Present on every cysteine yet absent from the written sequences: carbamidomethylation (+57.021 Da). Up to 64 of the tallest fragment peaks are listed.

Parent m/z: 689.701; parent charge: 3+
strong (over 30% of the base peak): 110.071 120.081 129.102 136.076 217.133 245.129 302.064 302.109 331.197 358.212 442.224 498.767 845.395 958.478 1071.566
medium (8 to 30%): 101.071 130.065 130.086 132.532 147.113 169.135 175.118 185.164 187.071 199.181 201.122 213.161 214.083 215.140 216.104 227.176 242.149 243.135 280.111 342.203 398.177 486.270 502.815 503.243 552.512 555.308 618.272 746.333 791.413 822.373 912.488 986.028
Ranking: {"GNRNPEKSLLINLHSCSK": "90%"}
Modifications: only the fixed ones
Theoretical neutral mass: 2066.0691 Da
Intensity explained: 33%
Bond coverage: 6 of 17
Observed mass: 2066.081 Da
Residues the ladder does not order: G1-N4, P5-L9, N12-L13, H14-S17
Peaks accounted for: imm(H) at 110.071; y1-H2O at 129.102; y1-NH3 at 130.086; y1 at 147.113; b4 at 442.224; b9++ at 498.767; b10++ at 555.308; y5 at 618.272; y7 at 845.395; y8 at 958.478; y9 at 1071.566
Probable co-eluting peptide: PFLQPYHLIIVQDGDPSK (3+, m/z 689.70): b2 at 245.129; y3 at 331.197; b3 at 358.212; b4 at 486.270; y7 at 746.333

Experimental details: The sample is from Arabidopsis thaliana. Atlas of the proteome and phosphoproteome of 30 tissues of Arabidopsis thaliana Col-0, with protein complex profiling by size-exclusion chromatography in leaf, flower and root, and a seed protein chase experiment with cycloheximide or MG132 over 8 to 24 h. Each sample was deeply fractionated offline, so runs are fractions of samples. Sample conditions: strain: Columbia-0; genotype: wild type. Proteolysis was carried out with trypsin. Mass spectrometer: Q Exactive HF. Fragmentation method: HCD.